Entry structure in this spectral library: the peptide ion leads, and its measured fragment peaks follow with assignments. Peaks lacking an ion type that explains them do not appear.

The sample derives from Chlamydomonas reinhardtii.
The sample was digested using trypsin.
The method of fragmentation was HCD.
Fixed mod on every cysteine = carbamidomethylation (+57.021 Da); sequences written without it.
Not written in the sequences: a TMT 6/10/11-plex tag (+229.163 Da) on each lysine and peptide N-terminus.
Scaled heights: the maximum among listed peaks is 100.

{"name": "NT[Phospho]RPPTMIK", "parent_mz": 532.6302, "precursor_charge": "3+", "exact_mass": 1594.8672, "peaks": [[112.087, 23, "imm. R-NH3"], [230.169, 100, "intact tag"], [292.178, 7, "b3-H3PO4(2+)"], [344.212, 6, "b1"], [376.274, 64, "y1"], [427.249, 19, "b2-H3PO4"], [458.278, 6, "y6(2+)"], [489.358, 18, "y2"], [499.969, 50, "parent-H3PO4(3+)"], [620.397, 12, "y3"], [721.445, 15, "y4"], [915.552, 20, "y6"]]}
Probability: 0.99